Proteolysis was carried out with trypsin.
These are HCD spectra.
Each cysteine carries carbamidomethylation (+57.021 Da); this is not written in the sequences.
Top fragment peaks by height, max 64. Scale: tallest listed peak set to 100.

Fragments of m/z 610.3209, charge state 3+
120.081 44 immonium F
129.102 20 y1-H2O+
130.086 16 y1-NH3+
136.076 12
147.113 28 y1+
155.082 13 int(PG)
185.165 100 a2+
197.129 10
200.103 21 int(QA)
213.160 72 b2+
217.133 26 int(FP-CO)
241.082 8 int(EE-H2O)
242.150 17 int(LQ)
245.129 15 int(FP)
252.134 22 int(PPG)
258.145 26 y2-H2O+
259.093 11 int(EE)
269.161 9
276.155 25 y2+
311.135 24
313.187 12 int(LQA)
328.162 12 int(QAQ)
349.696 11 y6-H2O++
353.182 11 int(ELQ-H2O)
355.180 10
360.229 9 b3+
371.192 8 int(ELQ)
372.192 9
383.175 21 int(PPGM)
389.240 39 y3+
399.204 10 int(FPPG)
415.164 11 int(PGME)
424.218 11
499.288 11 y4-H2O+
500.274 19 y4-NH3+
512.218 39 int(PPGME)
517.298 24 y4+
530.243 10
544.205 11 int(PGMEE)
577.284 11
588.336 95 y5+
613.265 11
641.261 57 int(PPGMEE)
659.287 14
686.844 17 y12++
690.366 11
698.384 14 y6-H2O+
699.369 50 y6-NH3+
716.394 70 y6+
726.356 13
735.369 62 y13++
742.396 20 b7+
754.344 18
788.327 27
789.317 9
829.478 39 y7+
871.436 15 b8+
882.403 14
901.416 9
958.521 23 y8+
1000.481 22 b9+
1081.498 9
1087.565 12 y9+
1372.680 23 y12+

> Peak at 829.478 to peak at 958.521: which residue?
They sit 129.043 apart, and that matches glutamate (E) (residue mass 129.043).

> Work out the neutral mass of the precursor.
Mass (neutral) 1827.941 Da, computed as (m/z − 1.00728) × 3.

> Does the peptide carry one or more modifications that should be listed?
No reportable modification.

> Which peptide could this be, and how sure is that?
1) LVFPPGMEELQAQLEK	99%

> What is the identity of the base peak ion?
m/z 185.165, ion a2+, the first 2 residues (LV), charge 1+, minus CO.

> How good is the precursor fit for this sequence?
The mass error is -1.7 ppm, as the calculated m/z is 610.3220.

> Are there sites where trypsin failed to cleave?
No.

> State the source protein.
Polyunsaturated fatty acid lipoxygenase ALOX15 (ALOX15, P16050), residues 251 to 266.